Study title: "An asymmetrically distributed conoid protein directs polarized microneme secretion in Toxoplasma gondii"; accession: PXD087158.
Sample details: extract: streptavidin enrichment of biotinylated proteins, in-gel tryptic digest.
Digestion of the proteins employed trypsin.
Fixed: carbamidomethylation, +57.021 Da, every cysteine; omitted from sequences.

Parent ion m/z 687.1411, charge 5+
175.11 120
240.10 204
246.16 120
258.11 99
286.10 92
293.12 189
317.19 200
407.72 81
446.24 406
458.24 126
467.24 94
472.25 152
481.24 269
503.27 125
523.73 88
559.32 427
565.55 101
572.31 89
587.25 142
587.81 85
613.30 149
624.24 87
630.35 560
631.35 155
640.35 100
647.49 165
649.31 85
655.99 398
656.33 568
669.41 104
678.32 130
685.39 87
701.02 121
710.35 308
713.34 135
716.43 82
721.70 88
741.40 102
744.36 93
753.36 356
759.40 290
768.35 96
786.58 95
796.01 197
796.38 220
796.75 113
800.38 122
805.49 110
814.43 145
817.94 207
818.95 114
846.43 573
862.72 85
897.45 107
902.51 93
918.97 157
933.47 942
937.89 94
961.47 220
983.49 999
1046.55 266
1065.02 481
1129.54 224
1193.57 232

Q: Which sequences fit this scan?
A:
* KRADVDEFPGVAHLVSDEYEQISSEALEAAR 99%

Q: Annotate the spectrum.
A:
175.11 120 ?
240.10 204 ?
246.16 120 y2
258.11 99 ?
286.10 92 ?
293.12 189 ?
317.19 200 ?
407.72 81 ?
446.24 406 y4
458.24 126 ?
467.24 94 ?
472.25 152 ?
481.24 269 b8²⁺
503.27 125 ?
523.73 88 ?
559.32 427 y5
565.55 101 ?
572.31 89 ?
587.25 142 ?
587.81 85 y11²⁺
613.30 149 ?
624.24 87 ?
630.35 560 y6
631.35 155 ?
640.35 100 ?
647.49 165 ?
649.31 85 ?
655.99 398 b18³⁺
656.33 568 b18³⁺ M+1
669.41 104 ?
678.32 130 ?
685.39 87 ?
701.02 121 ?
710.35 308 b19³⁺
713.34 135 ?
716.43 82 ?
721.70 88 ?
741.40 102 ?
744.36 93 ?
753.36 356 b20³⁺
759.40 290 y7
768.35 96 ?
786.58 95 ?
796.01 197 ?
796.38 220 ?
796.75 113 ?
800.38 122 ?
805.49 110 ?
814.43 145 ?
817.94 207 b15²⁺
818.95 114 ?
846.43 573 y8
862.72 85 ?
897.45 107 ?
902.51 93 ?
918.97 157 b17²⁺
933.47 942 y9
937.89 94 ?
961.47 220 b8
983.49 999 b18²⁺
1046.55 266 y10
1065.02 481 b19²⁺
1129.54 224 b20²⁺
1193.57 232 b21²⁺

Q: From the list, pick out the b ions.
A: b8, b15, b17, b18, b19, b20 and b21.

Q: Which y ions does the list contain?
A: y2, y4, y5, y6, y7, y8, y9, y10 and y11.

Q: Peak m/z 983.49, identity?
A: It is b18²⁺ at m/z 983.49: the first 18 residues (KRADVDEFPGVAHLVSDE), charge 2+.

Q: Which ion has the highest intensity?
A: m/z: 983.49 | Ion: b18²⁺ | Description: the first 18 residues (KRADVDEFPGVAHLVSDE), charge 2+